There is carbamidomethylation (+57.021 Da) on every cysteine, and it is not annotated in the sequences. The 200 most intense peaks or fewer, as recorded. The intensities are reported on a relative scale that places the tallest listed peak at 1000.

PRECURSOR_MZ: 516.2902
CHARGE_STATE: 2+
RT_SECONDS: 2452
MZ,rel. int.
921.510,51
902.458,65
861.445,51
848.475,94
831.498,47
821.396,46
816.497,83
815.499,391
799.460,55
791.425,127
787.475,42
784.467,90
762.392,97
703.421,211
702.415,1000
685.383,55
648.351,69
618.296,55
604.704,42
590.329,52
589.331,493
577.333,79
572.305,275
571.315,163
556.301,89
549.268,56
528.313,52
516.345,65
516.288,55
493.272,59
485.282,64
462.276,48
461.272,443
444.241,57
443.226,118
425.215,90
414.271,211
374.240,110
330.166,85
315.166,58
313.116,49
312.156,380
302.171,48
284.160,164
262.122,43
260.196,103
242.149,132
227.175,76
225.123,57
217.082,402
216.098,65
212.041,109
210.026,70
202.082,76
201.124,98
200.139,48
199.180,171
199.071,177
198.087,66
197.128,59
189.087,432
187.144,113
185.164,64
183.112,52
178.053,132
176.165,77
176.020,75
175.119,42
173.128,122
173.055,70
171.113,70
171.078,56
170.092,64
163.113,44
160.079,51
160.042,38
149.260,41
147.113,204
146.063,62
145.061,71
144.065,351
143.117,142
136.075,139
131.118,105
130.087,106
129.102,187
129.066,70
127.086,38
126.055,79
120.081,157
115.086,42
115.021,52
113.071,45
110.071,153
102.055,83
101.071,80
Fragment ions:
y6 702.415
y5 589.331
y4 461.272
a2 189.087
b2 217.082
y7 815.499
b3-H2O 312.156
y5-NH3 572.305
y6 isotope 703.421
y1 147.113
y1-H2O 129.102
b2-H2O 199.071
int IL-CO 199.180
b5 571.315
int LQ 242.149
int LQSN 443.226
y3 374.240
y1-NH3 130.087
y2 260.196
b3 330.166
y7 isotope 816.497
imm. Q 101.071
int IL 227.175
int SN 202.082
int QS-H2O 198.087
int QS 216.098
int SNL 315.166
y4-NH3 444.241
precursor²⁺ 516.288
y6-NH3 685.383
y5 isotope 590.329
y4 isotope 462.276
a3 302.171
Proposed peptide: DTILQSNLK, 99%
PTMs: none | Molecular formula: C44H78N12O16 | Stretches of unproven order: D1-T2

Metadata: Digestion protease: trypsin. Instrument: Q Exactive (fragmentation by HCD).